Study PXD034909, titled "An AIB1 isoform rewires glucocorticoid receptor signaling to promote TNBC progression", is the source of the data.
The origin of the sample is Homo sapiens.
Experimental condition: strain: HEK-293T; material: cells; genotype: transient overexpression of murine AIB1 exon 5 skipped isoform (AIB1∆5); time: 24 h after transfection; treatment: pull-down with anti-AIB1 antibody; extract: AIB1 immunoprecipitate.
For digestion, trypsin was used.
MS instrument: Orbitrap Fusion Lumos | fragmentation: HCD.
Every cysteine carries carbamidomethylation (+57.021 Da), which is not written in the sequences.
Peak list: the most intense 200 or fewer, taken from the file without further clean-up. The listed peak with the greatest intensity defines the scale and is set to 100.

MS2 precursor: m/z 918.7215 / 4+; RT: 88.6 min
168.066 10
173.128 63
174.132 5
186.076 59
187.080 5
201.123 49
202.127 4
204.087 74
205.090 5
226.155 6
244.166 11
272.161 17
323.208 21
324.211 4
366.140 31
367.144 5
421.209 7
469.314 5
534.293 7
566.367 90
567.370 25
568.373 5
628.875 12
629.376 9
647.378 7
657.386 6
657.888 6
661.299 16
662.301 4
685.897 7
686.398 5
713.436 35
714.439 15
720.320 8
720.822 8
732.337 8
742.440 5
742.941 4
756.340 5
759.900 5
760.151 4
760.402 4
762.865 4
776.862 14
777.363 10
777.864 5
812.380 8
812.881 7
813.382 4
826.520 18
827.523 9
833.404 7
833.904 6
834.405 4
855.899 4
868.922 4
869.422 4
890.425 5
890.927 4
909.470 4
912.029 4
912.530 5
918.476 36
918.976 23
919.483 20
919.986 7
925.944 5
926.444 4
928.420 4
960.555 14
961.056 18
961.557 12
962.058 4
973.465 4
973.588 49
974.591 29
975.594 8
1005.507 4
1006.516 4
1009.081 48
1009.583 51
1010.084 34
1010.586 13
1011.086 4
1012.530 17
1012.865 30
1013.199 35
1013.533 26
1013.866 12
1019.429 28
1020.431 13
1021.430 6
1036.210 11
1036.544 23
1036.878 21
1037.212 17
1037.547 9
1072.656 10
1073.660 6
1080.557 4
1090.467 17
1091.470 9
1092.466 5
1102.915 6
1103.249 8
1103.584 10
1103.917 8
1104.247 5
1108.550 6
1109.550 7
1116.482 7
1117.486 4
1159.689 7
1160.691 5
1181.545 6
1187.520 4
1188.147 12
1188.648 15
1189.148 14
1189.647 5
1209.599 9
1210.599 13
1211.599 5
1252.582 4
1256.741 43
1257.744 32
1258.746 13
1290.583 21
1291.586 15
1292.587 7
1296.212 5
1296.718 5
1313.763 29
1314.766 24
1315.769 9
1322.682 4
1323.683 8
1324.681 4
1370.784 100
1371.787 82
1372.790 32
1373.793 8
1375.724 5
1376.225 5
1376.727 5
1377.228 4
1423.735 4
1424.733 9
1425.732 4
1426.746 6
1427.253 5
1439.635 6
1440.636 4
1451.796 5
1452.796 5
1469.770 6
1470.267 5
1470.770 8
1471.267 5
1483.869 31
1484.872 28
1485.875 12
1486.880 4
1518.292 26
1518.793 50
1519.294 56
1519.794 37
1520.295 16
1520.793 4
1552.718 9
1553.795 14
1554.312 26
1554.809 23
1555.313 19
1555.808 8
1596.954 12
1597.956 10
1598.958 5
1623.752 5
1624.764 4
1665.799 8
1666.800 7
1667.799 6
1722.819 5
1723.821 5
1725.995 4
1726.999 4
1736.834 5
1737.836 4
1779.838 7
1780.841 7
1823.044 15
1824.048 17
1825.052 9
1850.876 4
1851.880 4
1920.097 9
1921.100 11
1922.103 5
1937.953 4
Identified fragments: [(244.166, "y2 +PK"), (469.314, "y4 +PK"), (566.367, "y5 +P"), (713.436, "y6 +F"), (826.520, "y7 +I"), (973.588, "y8 +F"), (1072.656, "y9 +V"), (1159.689, "y10 +S"), (1256.741, "y11 +P"), (628.875, "y11++"), (1313.763, "y12 +G"), (657.386, "y12++"), (1370.784, "y13 +G"), (685.897, "y13++"), (1483.869, "y14 +L"), (742.440, "y14++"), (1596.954, "y15 +L"), (1725.995, "y16 +E"), (1823.044, "y17 +P"), (912.029, "y17++"), (1920.097, "y18 +P"), (960.555, "y18++"), (1009.081, "y19++ +P"), (1188.147, "y22++ +PTC"), (1375.724, "y25++ +CSK"), (1469.770, "y27++ +ST"), (1518.292, "y28++ +P"), (1012.530, "y28+++"), (1036.210, "y29+++ +A"), (201.123, "b2 +TV"), (272.161, "b3 +A"), (1290.583, "b12"), (855.899, "b16++"), (226.155, "y2-H2O"), (173.128, "a2"), (168.066, "HexNAc-2H2O oxonium"), (186.076, "HexNAc-H2O oxonium"), (204.087, "HexNAc oxonium"), (366.140, "HexHexNAc oxonium"), (1102.915, "Y0+++"), (323.208, "internal PPK"), (421.209, "internal PPPE"), (534.293, "internal PPPEL"), (647.378, "internal PPPELL"), (661.299, "internal PSTCSK"), (174.132, "a2 isotope"), (187.080, "HexNAc-H2O oxonium isotope"), (202.127, "b2 isotope"), (205.090, "HexNAc oxonium isotope"), (324.211, "internal PPK isotope"), (367.144, "HexHexNAc oxonium isotope"), (567.370, "y5 isotope"), (568.373, "y5 2nd isotope"), (629.376, "y11++ isotope"), (657.888, "y12++ isotope"), (662.301, "internal PSTCSK isotope"), (686.398, "y13++ isotope"), (714.439, "y6 isotope"), (742.941, "y14++ isotope"), (827.523, "y7 isotope"), (912.530, "y17++ isotope"), (961.056, "y18++ isotope"), (961.557, "y18++ 2nd isotope"), (962.058, "y18++ 3rd isotope"), (974.591, "y8 isotope"), (975.594, "y8 2nd isotope"), (1009.583, "y19++ isotope"), (1010.084, "y19++ 2nd isotope"), (1010.586, "y19++ 3rd isotope"), (1012.865, "y28+++ isotope"), (1013.199, "y28+++ 2nd isotope"), (1013.533, "y28+++ 3rd isotope"), (1036.544, "y29+++ isotope"), (1036.878, "y29+++ 2nd isotope"), (1037.212, "y29+++ 3rd isotope"), (1073.660, "y9 isotope"), (1103.249, "Y0+++ isotope"), (1103.584, "Y0+++ 2nd isotope"), (1103.917, "Y0+++ 3rd isotope"), (1160.691, "y10 isotope"), (1188.648, "y22++ isotope"), (1189.148, "y22++ 2nd isotope"), (1189.647, "y22++ 3rd isotope"), (1257.744, "y11 isotope"), (1258.746, "y11 2nd isotope"), (1291.586, "b12 isotope"), (1292.587, "b12 2nd isotope"), (1314.766, "y12 isotope"), (1315.769, "y12 2nd isotope"), (1371.787, "y13 isotope"), (1372.790, "y13 2nd isotope"), (1373.793, "y13 3rd isotope"), (1376.225, "y25++ isotope"), (1376.727, "y25++ 2nd isotope"), (1377.228, "y25++ 3rd isotope"), (1470.267, "y27++ isotope"), (1470.770, "y27++ 2nd isotope"), (1471.267, "y27++ 3rd isotope"), (1484.872, "y14 isotope"), (1485.875, "y14 2nd isotope"), (1486.880, "y14 3rd isotope"), (1518.793, "y28++ isotope"), (1519.294, "y28++ 2nd isotope"), (1519.794, "y28++ 3rd isotope"), (1597.956, "y15 isotope"), (1598.958, "y15 2nd isotope"), (1726.999, "y16 isotope"), (1824.048, "y17 isotope"), (1825.052, "y17 2nd isotope"), (1921.100, "y18 isotope"), (1922.103, "y18 2nd isotope")]
ID: TVAPSTCSKPTCPPPELLGGPSVFIFPPKPK plus O-linked sugar of composition HexNAc1Hex1 (+365.132 Da), site not determined
Probability correct: 0.90
Neutral mass: 3670.857 Da